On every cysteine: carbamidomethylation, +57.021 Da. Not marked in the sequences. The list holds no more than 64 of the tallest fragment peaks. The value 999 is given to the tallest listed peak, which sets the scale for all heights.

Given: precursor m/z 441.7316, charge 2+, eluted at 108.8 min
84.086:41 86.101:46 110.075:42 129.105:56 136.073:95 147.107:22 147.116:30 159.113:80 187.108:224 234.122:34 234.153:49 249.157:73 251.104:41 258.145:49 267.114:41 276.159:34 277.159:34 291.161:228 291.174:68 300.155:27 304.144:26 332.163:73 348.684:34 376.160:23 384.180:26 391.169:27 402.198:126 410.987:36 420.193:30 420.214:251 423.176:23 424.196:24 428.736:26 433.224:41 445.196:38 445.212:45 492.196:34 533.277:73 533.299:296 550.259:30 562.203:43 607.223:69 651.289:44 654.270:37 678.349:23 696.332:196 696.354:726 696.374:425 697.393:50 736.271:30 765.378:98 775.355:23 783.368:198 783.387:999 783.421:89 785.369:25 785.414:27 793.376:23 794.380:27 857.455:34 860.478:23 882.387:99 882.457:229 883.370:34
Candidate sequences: {"VSYIEGSK": "very strong"}
PTMs: none
Chemical formula: C39H63N9O14
Calculated monoisotopic mass: 881.4494 Da
Explained intensity: 59%
Bonds covered: 5 of 7
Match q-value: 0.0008
Source protein: Bifunctional enzyme IspD/IspF (ispDF, O25664)
Protein positions: 216-223
Order taken from the database: G6-K8
Fragment matches:
136.073 Imm-Y
159.113 a2+
187.108 b2+
251.104 int SY
258.145 y5-H2O++
291.161 y3+
300.155 int IEG
332.163 b3-H2O+
348.684 y6++
402.198 y4-H2O+
420.214 y4+
433.224 prec-NH3++
533.299 y5+
678.349 y6-H2O+
696.354 y6+
765.378 y7-H2O+
783.387 y7+
882.457 prec+

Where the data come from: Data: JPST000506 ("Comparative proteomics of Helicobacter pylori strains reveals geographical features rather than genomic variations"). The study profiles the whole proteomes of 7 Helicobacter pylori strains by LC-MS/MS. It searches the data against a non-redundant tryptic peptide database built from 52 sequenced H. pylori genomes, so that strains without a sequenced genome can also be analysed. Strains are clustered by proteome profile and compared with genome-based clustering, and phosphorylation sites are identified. Sample conditions: organism: Helicobacter pylori. Enzyme used for proteolysis: trypsin.